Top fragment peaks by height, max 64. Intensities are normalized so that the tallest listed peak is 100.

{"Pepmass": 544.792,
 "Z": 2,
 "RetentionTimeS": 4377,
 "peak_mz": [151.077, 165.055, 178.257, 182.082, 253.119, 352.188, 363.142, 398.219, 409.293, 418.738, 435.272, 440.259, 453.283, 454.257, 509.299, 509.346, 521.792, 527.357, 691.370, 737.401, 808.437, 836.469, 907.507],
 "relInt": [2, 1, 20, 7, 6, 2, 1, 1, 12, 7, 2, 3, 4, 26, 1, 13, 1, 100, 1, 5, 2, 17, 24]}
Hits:
1. FHLPLEVAY [99%]
Molecular formula: C54H77N11O13 | Protein: Plectin (PLEC, Q15149) | Neutral mass: 1087.569 Da
Explained peaks:
  454.257 b8++
  907.507 b8+
  836.469 b7+
  418.738 b7++
  182.082 y1+
  253.119 y2+
  737.401 b6+
  352.188 y3+
  691.370 y6+
  398.219 b3+

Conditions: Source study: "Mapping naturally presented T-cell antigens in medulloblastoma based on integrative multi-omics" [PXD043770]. Sample source (organism): Homo sapiens. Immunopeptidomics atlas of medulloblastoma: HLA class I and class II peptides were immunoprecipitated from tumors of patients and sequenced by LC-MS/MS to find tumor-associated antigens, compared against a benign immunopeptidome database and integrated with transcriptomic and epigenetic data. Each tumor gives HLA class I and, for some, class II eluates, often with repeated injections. Recorded for this sample: material: brain tumor tissue; clinical group: medulloblastoma; extract: HLA class I immunoprecipitation (W6/32). These are peptides measured without any protease digest. Instrument = Orbitrap Fusion Lumos; fragmentation = CID.